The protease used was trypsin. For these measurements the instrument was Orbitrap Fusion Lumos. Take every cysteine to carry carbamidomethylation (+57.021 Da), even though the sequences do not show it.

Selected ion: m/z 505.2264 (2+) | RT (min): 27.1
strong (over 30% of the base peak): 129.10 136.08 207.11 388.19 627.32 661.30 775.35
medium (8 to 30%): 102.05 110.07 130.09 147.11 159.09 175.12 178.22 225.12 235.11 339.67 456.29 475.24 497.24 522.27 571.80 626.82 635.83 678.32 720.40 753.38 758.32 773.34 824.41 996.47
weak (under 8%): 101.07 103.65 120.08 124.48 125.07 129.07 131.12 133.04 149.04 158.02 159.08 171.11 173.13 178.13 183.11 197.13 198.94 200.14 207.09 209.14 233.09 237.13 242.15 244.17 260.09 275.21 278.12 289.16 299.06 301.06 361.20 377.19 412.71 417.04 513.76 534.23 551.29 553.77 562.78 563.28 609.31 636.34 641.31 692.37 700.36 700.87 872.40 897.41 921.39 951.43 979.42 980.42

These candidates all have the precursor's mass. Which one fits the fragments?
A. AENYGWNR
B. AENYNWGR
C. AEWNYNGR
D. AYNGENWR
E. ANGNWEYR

Which one? D, AYNGENWR. Ion matches (b and y): 3 for A, 1 for B, 1 for C, 6 for D and 1 for E.

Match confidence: 0.99
Assigned peaks: 175.12: y1; 361.20: y2; 475.24: y3; 661.30: y5; 775.35: y6; 235.11: b2; 758.32: y6-NH3; 921.39: y7-NH3; 207.11: a2; 102.05: E immonium; 136.08: Y immonium; 159.09: W immonium